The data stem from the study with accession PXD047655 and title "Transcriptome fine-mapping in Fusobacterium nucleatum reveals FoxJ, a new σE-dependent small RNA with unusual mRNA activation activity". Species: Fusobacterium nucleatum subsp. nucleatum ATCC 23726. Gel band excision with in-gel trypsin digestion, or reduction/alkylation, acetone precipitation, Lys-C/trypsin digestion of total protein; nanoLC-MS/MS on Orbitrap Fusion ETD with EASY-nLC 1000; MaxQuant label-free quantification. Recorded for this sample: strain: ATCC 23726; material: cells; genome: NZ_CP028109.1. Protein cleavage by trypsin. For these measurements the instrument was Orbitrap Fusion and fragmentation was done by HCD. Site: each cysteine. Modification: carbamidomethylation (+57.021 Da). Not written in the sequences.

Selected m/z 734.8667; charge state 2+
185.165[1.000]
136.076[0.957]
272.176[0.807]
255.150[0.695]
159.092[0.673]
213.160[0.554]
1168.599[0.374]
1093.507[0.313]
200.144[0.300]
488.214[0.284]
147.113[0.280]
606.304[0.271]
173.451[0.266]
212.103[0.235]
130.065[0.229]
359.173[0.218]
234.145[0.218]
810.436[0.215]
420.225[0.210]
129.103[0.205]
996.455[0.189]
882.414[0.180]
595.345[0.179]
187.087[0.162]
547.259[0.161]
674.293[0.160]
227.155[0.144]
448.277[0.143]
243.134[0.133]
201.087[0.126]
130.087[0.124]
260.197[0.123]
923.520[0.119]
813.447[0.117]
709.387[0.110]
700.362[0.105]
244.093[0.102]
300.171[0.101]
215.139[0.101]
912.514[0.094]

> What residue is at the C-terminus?
That is lysine (K).

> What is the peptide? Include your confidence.
  VIYPNFEWWSK (99%)

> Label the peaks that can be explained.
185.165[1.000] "a2"
136.076[0.957] "immonium Y"
272.176[0.807] "unknown"
255.150[0.695] "unknown"
159.092[0.673] "immonium W"
213.160[0.554] "b2"
1168.599[0.374] "unknown"
1093.507[0.313] "y8"
200.144[0.300] "unknown"
488.214[0.284] "internal PNFE"
147.113[0.280] "y1"
606.304[0.271] "y4"
173.451[0.266] "unknown"
212.103[0.235] "internal PN"
130.065[0.229] "unknown"
359.173[0.218] "y5-18^2"
234.145[0.218] "y2"
810.436[0.215] "unknown"
420.225[0.210] "y3"
129.103[0.205] "y1-18"
996.455[0.189] "y7"
882.414[0.180] "y6"
595.345[0.179] "unknown"
187.087[0.162] "unknown"
547.259[0.161] "y8^2"
674.293[0.160] "internal PNFEW"
227.155[0.144] "unknown"
448.277[0.143] "unknown"
243.134[0.133] "unknown"
201.087[0.126] "unknown"
130.087[0.124] "y1-17"
260.197[0.123] "unknown"
923.520[0.119] "unknown"
813.447[0.117] "unknown"
709.387[0.110] "unknown"
700.362[0.105] "unknown"
244.093[0.102] "unknown"
300.171[0.101] "unknown"
215.139[0.101] "unknown"
912.514[0.094] "unknown"

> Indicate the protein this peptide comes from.
UDP-N-acetylglucosamine 4,6-dehydratase (pseB, D5RFG3), residues 285 to 295.

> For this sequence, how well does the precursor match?
The theoretical m/z is 734.8666, which gives an error of +0.1 ppm.